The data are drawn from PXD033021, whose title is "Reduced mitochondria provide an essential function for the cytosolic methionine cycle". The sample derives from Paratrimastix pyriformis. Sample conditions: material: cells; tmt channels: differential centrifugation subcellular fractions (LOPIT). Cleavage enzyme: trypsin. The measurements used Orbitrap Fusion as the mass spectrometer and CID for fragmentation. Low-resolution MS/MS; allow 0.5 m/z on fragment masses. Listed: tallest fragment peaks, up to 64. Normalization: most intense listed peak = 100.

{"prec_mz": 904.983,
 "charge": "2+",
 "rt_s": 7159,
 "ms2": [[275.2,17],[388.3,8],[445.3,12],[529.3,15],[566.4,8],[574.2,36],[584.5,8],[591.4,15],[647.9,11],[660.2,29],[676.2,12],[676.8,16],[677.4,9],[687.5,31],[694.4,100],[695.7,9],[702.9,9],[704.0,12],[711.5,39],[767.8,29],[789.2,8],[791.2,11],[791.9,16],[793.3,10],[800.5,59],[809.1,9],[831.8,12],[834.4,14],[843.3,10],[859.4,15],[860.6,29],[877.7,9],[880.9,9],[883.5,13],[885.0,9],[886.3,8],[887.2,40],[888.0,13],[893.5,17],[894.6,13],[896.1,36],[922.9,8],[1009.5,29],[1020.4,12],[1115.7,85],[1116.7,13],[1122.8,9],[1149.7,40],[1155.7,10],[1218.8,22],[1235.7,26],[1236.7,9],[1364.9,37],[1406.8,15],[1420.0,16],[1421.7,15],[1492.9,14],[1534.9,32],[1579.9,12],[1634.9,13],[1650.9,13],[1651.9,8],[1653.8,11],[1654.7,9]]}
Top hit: (tmt)-SAGELISLDQYVER
Confidence: almost certain
PTMs: a TMT 6/10/11-plex tag on the N-terminus
Formula: C76[13C]4H130N19[15N]O27
Cleavages seen: 10 of 13
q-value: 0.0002
Species: Paratrimastix pyriformis
Residues whose order the peaks leave open: S7-D9, V12-E13
Peak labels: 388.3 b2, 445.3 b3, 566.4 y4, 574.2 b4, 677.4 y5-NH3, 687.5 b5, 694.4 y5, 711.5 y12++, 800.5 b6, 896.1 precursor-H2O++, 1009.5 y8, 1115.7 b9, 1116.7 b9 iso1, 1122.8 y9, 1235.7 y10, 1236.7 y10 iso1, 1364.9 y11, 1406.8 b11, 1421.7 y12, 1492.9 y13, 1634.9 b13